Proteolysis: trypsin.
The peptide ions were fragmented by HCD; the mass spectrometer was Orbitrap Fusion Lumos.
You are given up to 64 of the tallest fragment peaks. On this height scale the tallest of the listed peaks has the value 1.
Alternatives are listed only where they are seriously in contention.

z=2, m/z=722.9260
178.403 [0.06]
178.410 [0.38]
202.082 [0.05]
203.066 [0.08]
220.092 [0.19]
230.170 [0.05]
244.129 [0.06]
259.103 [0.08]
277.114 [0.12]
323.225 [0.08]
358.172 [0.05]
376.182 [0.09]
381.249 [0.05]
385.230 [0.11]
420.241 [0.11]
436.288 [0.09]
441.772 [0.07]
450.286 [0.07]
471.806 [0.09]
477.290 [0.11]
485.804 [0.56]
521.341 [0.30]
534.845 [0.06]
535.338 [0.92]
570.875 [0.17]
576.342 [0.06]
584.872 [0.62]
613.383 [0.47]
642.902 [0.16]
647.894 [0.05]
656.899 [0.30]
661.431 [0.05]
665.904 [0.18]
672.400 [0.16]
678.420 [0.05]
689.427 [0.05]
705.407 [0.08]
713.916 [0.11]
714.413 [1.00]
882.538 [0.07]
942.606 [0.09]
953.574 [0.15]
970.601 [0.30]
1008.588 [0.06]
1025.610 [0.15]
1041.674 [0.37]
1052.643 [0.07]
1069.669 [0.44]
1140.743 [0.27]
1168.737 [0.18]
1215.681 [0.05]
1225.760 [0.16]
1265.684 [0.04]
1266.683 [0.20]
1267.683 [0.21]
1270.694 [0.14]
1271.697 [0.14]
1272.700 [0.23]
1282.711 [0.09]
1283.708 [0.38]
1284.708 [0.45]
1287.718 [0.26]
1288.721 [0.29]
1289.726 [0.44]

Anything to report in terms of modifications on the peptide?
Yes, list a TMTpro tag on the N-terminus.

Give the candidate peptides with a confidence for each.
(+304.21)-DRLPLAVVGSN (99%)

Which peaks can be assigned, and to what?
202.08: y2-18 | 203.07: y2-17 | 220.09: y2 | 244.13: int(VGS) | 259.10: y3-18 | 277.11: y3 | 358.17: y4-18 | 376.18: y4 | 381.25: int(PLAV) | 420.24: b1 | 441.77: b5-17^2 | 450.29: b5^2 | 477.29: b6-17^2 | 485.80: b6^2 | 535.34: b7^2 | 576.34: b2 | 584.87: b8^2 | 613.38: b9^2 | 647.89: b10-18^2 | 656.90: b10^2 | 661.43: a3 | 672.40: b3-17 | 689.43: b3 | 713.92: prec-18^2 | 714.41: prec-17^2 | 882.54: b5-17 | 942.61: a6 | 953.57: b6-17 | 970.60: b6 | 1008.59: y10-17 | 1025.61: y10 | 1041.67: a7 | 1052.64: b7-17 | 1069.67: b7 | 1140.74: a8 | 1168.74: b8 | 1225.76: b9

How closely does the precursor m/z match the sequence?
Expected m/z 722.9258; deviation +0.3 ppm.

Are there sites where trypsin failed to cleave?
The number of missed sites is 1: after R2.